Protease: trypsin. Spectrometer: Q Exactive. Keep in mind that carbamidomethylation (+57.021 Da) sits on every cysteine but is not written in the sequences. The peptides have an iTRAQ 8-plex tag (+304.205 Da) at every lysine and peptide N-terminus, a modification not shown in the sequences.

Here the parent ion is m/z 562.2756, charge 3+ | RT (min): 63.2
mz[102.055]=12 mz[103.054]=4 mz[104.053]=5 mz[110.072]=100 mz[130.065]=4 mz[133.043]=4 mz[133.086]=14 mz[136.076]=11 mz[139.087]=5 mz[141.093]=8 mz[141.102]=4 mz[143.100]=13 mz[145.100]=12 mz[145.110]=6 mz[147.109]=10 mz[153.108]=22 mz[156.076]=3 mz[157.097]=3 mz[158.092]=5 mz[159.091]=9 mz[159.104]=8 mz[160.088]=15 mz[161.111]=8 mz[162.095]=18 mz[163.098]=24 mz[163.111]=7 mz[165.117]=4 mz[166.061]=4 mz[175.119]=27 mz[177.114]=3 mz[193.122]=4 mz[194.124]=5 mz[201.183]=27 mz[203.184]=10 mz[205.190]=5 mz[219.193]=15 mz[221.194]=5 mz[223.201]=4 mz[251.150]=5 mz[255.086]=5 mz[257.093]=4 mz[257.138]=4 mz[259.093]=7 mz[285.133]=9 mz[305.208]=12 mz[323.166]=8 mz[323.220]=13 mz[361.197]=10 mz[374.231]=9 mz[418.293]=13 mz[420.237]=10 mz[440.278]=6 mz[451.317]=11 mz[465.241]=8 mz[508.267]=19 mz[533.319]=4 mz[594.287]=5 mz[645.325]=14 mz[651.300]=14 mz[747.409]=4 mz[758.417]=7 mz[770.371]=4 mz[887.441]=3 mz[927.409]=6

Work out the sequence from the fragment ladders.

The precursor at m/z 562.2756 with charge 3+ has a neutral mass of 1683.805 Da.

y ladder (C-terminus first), start = water + proton (19.018):
y1 175.119: +156.101 = R
y2 361.197: +186.078 = W
y3 508.267: +147.070 = F
y4 645.325: +137.058 = H
y5 758.417: +113.092 = L/I
y6 887.441: +129.024 = E
Step from the last y ion to MH+: 797.37 = a gap that this step does not resolve

The b series goes from the N-terminus, and its starting value is a proton (1.007):
b1 465.241: +464.234 = C(+57.02) with the terminal +304.21
b2 594.287: +129.046 = E
b3 651.300: +57.013 = G
b5 927.409: +276.109 = possibly E + F (order not shown)

b 651.300 plus y 887.441 differs from the neutral mass plus two protons by 147.08 = F

The peptide comes out as CEGFELHFWR, calculated mass 1683.813 Da. Note that the steps do not separate L from I.

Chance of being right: 0.99
Annotation:
y1 175.119
y2 361.197
y3 508.267
y4 645.325
y4++ 323.166
y5 758.417
y6 887.441
b1 465.241
b2 594.287
b3 651.300
b5 927.409
y1-NH3 158.092
Imm-E 102.055
Imm-H 110.072
Imm-C(cam) 133.043
Imm-W 159.091